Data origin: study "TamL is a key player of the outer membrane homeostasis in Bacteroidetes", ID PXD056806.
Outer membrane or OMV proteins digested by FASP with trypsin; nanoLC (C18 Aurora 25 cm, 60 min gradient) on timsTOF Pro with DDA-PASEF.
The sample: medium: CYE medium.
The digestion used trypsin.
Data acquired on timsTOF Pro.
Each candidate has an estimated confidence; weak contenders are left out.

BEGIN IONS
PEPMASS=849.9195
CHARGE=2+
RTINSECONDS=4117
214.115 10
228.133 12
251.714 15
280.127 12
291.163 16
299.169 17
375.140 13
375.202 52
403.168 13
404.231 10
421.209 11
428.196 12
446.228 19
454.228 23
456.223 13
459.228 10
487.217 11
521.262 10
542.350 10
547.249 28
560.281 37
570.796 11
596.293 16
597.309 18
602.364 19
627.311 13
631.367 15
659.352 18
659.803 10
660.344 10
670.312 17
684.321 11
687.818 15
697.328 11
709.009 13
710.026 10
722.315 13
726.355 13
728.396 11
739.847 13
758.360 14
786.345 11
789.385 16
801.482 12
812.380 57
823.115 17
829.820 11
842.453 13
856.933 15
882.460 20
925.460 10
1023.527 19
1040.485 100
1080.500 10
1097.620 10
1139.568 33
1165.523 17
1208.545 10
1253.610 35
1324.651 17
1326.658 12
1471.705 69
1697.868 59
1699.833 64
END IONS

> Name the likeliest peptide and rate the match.
NIFANVDISEAAYGSK (prob. 0.99)

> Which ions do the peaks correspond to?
[(291.163, "y3 +GSK"), (454.228, "y4 +Y"), (596.293, "y6 +AA"), (812.380, "y8 +SE"), (925.460, "y9 +I"), (1040.485, "y10 +D"), (1139.568, "y11 +V"), (1253.610, "y12 +N"), (627.311, "y12 2+"), (1324.651, "y13 +A"), (1471.705, "y14 +F"), (228.133, "b2 +NI"), (375.202, "b3 +F"), (560.281, "b5 +AN"), (659.352, "b6 +V")]

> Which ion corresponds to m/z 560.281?
That peak, m/z 560.281, is b5: the first 5 residues (NIFAN), charge 1+.

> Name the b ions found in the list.
b2, b3, b5 and b6.

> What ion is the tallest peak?
That peak, m/z 1040.485, is y10: the last 10 residues (DISEAAYGSK), charge 1+.